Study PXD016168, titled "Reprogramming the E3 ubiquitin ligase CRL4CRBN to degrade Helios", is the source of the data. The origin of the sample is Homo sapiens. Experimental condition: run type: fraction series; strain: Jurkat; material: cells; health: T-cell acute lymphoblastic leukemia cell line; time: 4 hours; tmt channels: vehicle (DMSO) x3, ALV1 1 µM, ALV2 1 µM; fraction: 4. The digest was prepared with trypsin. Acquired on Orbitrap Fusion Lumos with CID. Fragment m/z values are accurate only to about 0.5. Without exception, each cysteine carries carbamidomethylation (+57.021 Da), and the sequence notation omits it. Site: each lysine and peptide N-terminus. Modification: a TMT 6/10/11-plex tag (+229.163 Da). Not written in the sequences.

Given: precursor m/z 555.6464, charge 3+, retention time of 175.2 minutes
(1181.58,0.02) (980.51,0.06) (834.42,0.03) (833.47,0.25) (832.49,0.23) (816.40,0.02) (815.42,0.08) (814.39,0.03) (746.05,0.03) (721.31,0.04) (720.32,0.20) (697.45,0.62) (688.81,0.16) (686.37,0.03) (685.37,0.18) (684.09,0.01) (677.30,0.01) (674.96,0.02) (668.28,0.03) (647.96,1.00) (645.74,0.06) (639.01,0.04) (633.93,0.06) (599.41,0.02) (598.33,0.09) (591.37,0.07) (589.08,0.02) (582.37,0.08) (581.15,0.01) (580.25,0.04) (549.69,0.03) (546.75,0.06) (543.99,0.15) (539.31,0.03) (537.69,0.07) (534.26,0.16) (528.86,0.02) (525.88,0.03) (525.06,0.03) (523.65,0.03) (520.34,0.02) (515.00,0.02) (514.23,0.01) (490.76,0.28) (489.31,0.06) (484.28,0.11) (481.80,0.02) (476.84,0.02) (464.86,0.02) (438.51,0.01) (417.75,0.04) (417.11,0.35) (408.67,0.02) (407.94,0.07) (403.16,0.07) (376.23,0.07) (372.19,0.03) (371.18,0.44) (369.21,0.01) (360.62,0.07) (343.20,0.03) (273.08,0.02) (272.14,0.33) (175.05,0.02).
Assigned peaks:
| m/z | ion |
|---|---|
| 175.05 | y(1) +R |
| 272.14 | y(2) +P |
| 371.18 | y(3) +V |
| 484.28 | y(4) +I |
| 598.33 | y(5) +N |
| 685.37 | y(6) +S |
| 832.49 | y(7) +F |
| 417.11 | y(7)^2 |
| 537.69 | y(9)^2 +EL |
| 720.32 | b(4) |
| 833.47 | b(5) +L |
| 980.51 | b(6) +F |
| 490.76 | b(6)^2 |
| 534.26 | b(7)^2 +S |
| 1181.58 | b(8) +N |
| 647.96 | b(9)^2 +I |
| 697.45 | b(10)^2 +V |
| 746.05 | b(11)^2 +P |
| 580.25 | y(5)-H2O |
| 814.39 | y(7)-H2O |
| 528.86 | y(9)-H2O^2 |
| 582.37 | b(8)-H2O^2 |
| 639.01 | b(9)-H2O^2 |
| 688.81 | b(10)-H2O^2 or b(10)-NH3^2 |
| 815.42 | b(5)-H2O or y(7)-NH3 |
| 372.19 | y(3)+i |
| 581.15 | y(5)-H2O+i |
| 599.41 | y(5)+i |
| 686.37 | y(6)+i |
| 721.31 | b(4)+i |
| 834.42 | b(5)+i |
Best hit: ITM[+15.9949]ELFSNIVPR
Assignment confidence: firm
Alternative assignments: none found
Theoretical neutral mass: 1663.9170 Da
Intensity explained: 80%
From protein: E3 SUMO-protein ligase RanBP2 (RANBP2, P49792)
Location: 3080-3091
Observed mass: 1663.917 Da